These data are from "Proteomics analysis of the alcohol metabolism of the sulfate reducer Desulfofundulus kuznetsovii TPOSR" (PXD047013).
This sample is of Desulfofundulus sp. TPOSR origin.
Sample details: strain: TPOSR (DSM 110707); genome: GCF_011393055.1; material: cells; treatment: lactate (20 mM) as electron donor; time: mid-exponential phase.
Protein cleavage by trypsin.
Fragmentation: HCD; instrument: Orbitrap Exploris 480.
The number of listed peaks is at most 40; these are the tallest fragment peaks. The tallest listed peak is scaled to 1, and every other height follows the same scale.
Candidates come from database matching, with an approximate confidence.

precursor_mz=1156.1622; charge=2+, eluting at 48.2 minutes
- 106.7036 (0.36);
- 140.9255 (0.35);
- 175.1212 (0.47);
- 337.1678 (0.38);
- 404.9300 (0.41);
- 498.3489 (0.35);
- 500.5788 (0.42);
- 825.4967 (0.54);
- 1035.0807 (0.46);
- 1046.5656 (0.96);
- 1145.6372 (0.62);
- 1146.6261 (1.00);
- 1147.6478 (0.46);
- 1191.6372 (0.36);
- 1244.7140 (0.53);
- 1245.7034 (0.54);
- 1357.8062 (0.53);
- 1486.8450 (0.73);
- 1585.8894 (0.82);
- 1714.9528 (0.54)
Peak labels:
mz,ion
175.1212,y1 +R
498.3489,y4 +LPL
1046.5656,y10
1145.6372,y11 +V
1244.7140,y12 +V
1357.8062,y13 +L
1486.8450,y14 +E
1585.8894,y15 +V
1714.9528,y16 +E
825.4967,b7
1147.6478,parent-NH3^2+
Call: LLQNKEVELVVGFAEGSLPLR
Chance of being right: 0.90
Calculated monoisotopic mass: 2310.2947 Da | Explained intensity: 60% | Bond coverage: 9 of 20 | Order taken from the database: L1-K5, G12-S17, L18-L20